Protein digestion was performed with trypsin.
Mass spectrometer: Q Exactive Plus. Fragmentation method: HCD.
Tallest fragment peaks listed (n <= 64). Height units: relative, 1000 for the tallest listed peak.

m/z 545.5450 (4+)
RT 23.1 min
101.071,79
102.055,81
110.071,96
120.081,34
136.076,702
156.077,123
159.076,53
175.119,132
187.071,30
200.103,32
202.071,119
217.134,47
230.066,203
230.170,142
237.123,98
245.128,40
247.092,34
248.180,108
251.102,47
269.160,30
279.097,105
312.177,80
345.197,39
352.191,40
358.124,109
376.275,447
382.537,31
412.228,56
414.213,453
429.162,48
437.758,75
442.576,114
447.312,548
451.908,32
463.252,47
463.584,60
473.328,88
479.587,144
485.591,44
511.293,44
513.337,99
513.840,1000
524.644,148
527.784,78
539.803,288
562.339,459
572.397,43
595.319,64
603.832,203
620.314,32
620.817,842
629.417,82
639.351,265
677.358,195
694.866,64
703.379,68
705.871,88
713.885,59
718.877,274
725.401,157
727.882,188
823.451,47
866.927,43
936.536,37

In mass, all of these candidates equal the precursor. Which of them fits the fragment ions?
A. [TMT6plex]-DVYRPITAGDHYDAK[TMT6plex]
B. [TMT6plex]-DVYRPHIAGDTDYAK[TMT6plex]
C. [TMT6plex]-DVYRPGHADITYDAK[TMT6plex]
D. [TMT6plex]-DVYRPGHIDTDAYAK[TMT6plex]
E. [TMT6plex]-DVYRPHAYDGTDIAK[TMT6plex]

[TMT6plex]-DVYRPGHADITYDAK[TMT6plex], listed as C. Matches (b and y ions) = 8 for A, 9 for B, 14 for C, 6 for D and 4 for E.

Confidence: confident
Peak annotations: 376.275 y1, 447.312 y2, 562.339 y3, 725.401 y4, 345.197 b1, 527.784 b7++, 352.191 b7+++, 620.817 b9++, 414.213 b9+++, 677.358 b10++, 451.908 b10+++, 727.882 b11++, 485.591 b11+++, 866.927 b13++, 718.877 b11-H2O++, 159.076 internal AD-CO, 187.071 internal AD, 251.102 internal YD-CO, 279.097 internal YD, 110.071 H immonium, 136.076 Y immonium, 230.170 whole tag